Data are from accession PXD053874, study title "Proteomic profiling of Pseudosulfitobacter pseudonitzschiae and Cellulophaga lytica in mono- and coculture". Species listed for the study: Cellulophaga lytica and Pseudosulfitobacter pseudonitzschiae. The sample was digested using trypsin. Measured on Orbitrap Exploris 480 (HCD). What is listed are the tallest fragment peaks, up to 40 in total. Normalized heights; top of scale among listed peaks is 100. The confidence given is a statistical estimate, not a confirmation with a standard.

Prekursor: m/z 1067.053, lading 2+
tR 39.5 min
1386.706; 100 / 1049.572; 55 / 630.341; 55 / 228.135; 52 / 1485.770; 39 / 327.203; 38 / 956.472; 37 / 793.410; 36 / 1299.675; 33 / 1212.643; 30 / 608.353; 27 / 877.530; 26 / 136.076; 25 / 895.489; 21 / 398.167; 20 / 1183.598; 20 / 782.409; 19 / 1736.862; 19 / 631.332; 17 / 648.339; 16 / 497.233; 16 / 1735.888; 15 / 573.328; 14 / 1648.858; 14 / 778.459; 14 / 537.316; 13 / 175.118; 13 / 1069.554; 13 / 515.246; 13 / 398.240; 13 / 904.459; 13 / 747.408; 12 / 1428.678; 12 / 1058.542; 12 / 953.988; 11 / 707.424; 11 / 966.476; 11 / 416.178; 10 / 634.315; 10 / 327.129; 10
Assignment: INVASYVSSYGDVAVASFKR, near certain, 99%
Monoisotopic mass: 2132.0902 Da | Backbone bonds with an ion: 15 of 19 | Protein: Elongation factor Ts (tsf, F0RC27) | Protein positions: 298-317 | Organism: Cellulophaga lytica | Precursor neutral mass: 2132.091 Da | Order not shown by the fragments: I1-N2, G11-D12, S17-K19
Ions assigned: 136.076 [immonium Y]; 175.118 [y1]; 228.135 [b2]; 327.203 [b3]; 398.240 [b4]; 537.316 [y4]; 608.353 [y5]; 648.339 [b6]; 707.424 [y6]; 747.408 [b7]; 778.459 [y7]; 877.530 [y8]; 1049.572 [y10]; 1058.542 [p-NH3++]; 1212.643 [y11]; 1299.675 [y12]; 1386.706 [y13]; 1485.770 [y14]; 1648.858 [y15]; 1735.888 [y16]